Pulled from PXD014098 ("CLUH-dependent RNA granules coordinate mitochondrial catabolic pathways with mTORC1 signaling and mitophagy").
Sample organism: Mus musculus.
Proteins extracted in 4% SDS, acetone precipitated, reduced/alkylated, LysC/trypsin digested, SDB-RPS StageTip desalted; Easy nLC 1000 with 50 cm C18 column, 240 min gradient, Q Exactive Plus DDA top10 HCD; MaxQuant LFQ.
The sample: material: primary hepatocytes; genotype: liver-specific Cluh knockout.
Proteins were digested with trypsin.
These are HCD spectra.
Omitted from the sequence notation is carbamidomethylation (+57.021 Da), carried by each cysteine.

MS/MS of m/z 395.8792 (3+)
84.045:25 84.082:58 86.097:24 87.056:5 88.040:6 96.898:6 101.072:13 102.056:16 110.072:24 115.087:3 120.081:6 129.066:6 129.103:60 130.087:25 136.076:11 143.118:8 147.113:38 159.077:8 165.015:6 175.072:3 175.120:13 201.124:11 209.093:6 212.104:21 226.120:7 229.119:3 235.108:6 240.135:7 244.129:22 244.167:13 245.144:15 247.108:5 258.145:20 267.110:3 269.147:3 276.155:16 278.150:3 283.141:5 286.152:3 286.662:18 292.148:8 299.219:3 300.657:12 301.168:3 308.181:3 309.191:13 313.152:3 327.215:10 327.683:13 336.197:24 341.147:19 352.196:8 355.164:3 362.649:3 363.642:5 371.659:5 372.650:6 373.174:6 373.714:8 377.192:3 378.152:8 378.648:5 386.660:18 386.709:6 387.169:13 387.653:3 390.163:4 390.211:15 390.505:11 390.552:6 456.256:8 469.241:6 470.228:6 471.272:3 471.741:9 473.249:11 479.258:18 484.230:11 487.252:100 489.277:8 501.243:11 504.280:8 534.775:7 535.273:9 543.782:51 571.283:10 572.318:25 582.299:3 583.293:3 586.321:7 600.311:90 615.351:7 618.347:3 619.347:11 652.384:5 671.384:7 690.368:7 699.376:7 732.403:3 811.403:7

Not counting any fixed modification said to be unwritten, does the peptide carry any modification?
Nope.

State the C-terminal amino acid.
Lysine (K)

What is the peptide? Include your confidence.
VERSQVPNEK
Certainty: almost certain
Not ruled out: -

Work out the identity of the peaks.
E-H2O immonium 84.045, K-NH3 immonium 84.082, N immonium 87.056, Q immonium 101.072, E immonium 102.056, y1-H2O 129.103, y1-NH3 130.087, y1 147.113, a2 201.124, b2 229.119, y4(2+) 244.129, y2-H2O 258.145, y2 276.155, b5-NH3(2+) 292.148, b5(2+) 300.657, int PNE 341.147, y3-NH3 373.174, y4-H2O 469.241, y4-NH3 470.228, int RSQV 471.272, y8(2+) 479.258, y4 487.252, int ERSQ 501.243, y9-H2O(2+) 534.775, y9-NH3(2+) 535.273, y9(2+) 543.782, a5 572.318, b5-H2O 582.299, y5 586.321, b5 600.311, a6 671.384, b6 699.376

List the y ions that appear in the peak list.
y1, y2, y4, y5, y8 and y9.

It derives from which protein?
ADP-ribose pyrophosphatase, mitochondrial (Nudt9, Q8BVU5), residues 75 to 84.

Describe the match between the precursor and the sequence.
The error is +0.7 ppm, given a calculated m/z of 395.8789.

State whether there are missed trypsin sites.
1 missed, following R3.